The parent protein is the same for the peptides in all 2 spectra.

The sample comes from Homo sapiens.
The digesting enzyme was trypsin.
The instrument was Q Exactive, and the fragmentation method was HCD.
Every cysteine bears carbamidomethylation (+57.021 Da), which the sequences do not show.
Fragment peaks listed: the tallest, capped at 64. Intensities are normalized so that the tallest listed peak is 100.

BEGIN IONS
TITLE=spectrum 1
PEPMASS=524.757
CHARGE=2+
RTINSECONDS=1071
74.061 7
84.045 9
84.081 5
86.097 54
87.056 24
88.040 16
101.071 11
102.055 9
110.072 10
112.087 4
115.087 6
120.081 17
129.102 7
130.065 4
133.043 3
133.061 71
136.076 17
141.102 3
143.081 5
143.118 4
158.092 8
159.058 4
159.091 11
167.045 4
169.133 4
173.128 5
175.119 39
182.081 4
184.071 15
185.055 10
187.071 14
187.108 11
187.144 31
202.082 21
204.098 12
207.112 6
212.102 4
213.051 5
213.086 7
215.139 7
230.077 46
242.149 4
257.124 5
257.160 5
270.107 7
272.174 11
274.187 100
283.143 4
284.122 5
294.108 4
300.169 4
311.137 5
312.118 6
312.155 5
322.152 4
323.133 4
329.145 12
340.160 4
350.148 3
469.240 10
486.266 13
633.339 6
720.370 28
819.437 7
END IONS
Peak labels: 87.056 = a1, 88.040 = immonium D, 112.087 = immonium R-NH3, 120.081 = immonium F, 158.092 = y1-NH3, 175.119 = y1, 187.108 = internal-VS, 202.082 = a2, 213.051 = b2-NH3, 213.086 = internal-PD, 230.077 = b2, 257.160 = y2-NH3, 274.187 = y2, 311.137 = b3-H2O, 312.118 = b3-NH3, 312.155 = internal-PDV, 329.145 = b3, 469.240 = y4-NH3, 486.266 = y4, 633.339 = y5, 720.370 = y6, 819.437 = y7
Peptide call: NDVSFPDVR (99%)

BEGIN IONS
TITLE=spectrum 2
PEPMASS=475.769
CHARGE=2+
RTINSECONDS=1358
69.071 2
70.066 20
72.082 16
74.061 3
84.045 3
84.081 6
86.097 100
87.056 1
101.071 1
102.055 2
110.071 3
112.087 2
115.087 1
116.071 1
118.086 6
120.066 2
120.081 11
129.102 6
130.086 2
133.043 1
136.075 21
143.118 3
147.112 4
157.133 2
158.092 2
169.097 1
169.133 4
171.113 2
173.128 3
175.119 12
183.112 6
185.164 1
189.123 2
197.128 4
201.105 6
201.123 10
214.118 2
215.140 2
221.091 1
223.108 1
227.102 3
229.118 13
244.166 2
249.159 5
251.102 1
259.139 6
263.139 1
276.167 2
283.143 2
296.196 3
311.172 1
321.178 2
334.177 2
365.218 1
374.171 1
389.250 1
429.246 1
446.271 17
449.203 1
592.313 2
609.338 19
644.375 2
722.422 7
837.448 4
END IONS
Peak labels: 74.061 = immonium T, 86.097 = immonium L/I, 112.087 = immonium R-NH3, 136.075 = immonium Y, 143.118 = internal-GI-CO, 158.092 = y1-NH3, 171.113 = internal-GI, 175.119 = y1, 197.128 = internal-IT-H2O, 201.123 = a2, 215.140 = internal-IT, 221.091 = internal-YG, 229.118 = b2, 259.139 = y2-NH3, 276.167 = y2, 334.177 = internal-IYG, 389.250 = y3, 429.246 = y4-NH3, 446.271 = y4, 449.203 = internal-DIYG, 592.313 = y5-NH3, 609.338 = y5, 722.422 = y6, 837.448 = y7
Peptide call: LDIYGITR (99%)

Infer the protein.
Neuronal growth regulator 1 (NEGR1, Q7Z3B1).

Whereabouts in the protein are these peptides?
LDIYGITR (188-195), NDVSFPDVR (207-215).

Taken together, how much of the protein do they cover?
The peptides cover 17 of the 354 residues, i.e. 5%.